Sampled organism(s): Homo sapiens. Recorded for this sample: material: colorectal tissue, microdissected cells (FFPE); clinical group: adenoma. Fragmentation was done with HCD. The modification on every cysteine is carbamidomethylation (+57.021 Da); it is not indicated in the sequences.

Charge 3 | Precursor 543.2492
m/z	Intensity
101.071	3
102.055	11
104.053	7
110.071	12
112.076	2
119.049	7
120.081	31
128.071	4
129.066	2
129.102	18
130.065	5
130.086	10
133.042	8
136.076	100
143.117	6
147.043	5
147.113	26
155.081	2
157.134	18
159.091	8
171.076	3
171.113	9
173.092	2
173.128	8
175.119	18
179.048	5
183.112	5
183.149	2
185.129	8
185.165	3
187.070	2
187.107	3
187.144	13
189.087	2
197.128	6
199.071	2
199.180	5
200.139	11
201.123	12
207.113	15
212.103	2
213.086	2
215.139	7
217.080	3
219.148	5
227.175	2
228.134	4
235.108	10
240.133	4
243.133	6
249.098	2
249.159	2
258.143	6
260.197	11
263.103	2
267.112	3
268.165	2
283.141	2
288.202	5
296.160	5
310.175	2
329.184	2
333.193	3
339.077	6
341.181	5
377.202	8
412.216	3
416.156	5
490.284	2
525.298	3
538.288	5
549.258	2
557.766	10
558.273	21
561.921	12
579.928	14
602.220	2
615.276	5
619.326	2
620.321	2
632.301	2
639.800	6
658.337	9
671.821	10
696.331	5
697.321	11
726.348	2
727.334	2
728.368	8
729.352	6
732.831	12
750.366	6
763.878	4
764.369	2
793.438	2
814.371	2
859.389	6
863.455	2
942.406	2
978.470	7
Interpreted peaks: [(147.11, "y1 +K"), (377.20, "y3 +TE"), (490.28, "y4 +I"), (619.33, "y5 +E"), (750.37, "y6 +M"), (863.46, "y7 +L"), (978.47, "y8 +D"), (558.27, "y9²⁺ +H"), (639.80, "y10²⁺ +Y"), (697.32, "y11²⁺ +D"), (732.83, "y12²⁺ +A"), (235.11, "b2 +YA"), (129.10, "y1-H2O"), (130.09, "y1-NH3"), (258.14, "y2-H2O"), (549.26, "y9-H2O²⁺"), (207.11, "a2"), (814.37, "prec²⁺"), (416.16, "internal-DYH"), (102.06, "imm E"), (104.05, "imm M"), (110.07, "imm H"), (136.08, "imm Y")]
Interpretation: YADYHDLMEITEK
Match confidence: confident, 99%
Competing matches: none found
Molecular formula: C72H106N16O25S; Calculated mass: 1626.7236 Da; Measured neutral mass: 1626.726 Da; Residues the ladder does not order: T11-E12